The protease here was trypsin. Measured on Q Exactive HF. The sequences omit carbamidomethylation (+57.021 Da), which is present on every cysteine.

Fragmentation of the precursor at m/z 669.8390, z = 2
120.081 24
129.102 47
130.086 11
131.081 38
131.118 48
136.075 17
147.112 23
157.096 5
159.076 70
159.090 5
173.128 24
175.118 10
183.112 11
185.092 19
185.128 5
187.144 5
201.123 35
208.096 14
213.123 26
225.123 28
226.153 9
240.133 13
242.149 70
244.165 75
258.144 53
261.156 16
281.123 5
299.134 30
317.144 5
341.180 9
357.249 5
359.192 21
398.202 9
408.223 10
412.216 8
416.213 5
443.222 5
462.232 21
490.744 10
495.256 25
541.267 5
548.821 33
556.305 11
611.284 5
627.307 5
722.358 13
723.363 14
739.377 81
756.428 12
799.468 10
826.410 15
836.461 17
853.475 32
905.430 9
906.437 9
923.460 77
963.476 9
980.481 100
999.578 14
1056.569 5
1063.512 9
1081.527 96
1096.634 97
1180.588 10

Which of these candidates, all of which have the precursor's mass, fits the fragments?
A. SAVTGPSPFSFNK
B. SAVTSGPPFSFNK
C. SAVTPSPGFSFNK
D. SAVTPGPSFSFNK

It's A: SAVTGPSPFSFNK. b and y ions matched: 17 for A, 13 for B, 12 for C and 13 for D.

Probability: 0.99
Peak labels:
y1	147.112
y2	261.156
y3	408.223
y4	495.256
y6	739.377
y7	826.410
y8	923.460
y8++	462.232
y9	980.481
y9++	490.744
y10	1081.527
y10++	541.267
y11	1180.588
b2	159.076
b3	258.144
b4	359.192
b5	416.213
y1-H2O	129.102
y1-NH3	130.086
y8-NH3	906.437
y10-H2O	1063.512
b3-H2O	240.133
b4-H2O	341.180
b5-H2O	398.202
a2	131.081
int PS-CO	157.096
int VT-CO	173.128
int VT-H2O	183.112
int PS	185.092
int VT	201.123
imm. F	120.081
Probable second peptide in the scan: IQPSLNSQLIPK/2 at m/z 669.39, with b2 242.149, y2 244.165, y3 357.249, y7 799.468, y9 999.578, y10 1096.634